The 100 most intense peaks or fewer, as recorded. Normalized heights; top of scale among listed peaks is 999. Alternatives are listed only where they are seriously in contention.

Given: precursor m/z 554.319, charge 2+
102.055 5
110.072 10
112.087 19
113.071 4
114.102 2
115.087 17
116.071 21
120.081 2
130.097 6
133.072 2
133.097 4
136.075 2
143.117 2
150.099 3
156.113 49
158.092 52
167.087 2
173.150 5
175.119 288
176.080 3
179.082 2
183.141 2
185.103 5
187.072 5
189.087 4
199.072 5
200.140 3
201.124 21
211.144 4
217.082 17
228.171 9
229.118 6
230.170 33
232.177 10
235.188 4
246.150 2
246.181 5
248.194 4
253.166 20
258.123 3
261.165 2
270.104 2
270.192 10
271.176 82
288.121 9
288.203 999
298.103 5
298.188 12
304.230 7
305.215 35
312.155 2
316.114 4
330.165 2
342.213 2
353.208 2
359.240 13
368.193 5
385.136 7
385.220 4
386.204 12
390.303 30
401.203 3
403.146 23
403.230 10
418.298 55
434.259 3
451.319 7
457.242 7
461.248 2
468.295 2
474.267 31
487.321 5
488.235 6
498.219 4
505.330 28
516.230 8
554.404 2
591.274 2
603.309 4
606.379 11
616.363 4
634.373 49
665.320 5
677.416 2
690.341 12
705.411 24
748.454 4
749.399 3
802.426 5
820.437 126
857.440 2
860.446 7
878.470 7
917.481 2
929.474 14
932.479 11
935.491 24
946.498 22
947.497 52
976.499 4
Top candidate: [TMTpro]-LSEADLR (65%); else [TMTpro]-LSEADIR (35%)
These differ only by I and L, which have the same mass.
Precursor neutral mass: 1106.623 Da
Fragment annotation (first sequence): 102.055 is imm. E; 112.087 is imm. R-NH3; 158.092 is y1-NH3; 175.119 is y1; 187.072 is AD internal; 189.087 is SE-CO internal; 199.072 is SE-H2O internal; 201.124 is DL-CO internal; 217.082 is SE internal; 229.118 is DL internal; 270.192 is y2-H2O; 271.176 is y2-NH3; 288.121 is SEA internal; 288.203 is y2; 298.103 is EAD-H2O internal; 305.215 is intact tag; 316.114 is EAD internal; 385.220 is y3-H2O; 386.204 is y3-NH3; 390.303 is a1; 403.146 is SEAD internal; 403.230 is y3; 418.298 is b1; 457.242 is y4-NH3; 474.267 is y4; 487.321 is b2-H2O; 505.330 is b2; 603.309 is y5; 606.379 is a3; 616.363 is b3-H2O; 634.373 is b3; 677.416 is a4; 690.341 is y6; 705.411 is b4; 802.426 is b5-H2O; 820.437 is b5

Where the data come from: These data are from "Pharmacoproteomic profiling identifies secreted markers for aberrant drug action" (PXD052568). The origin of the sample is Homo sapiens. Sample details: strain: HepaRG. The protein sample was treated with trypsin for digestion.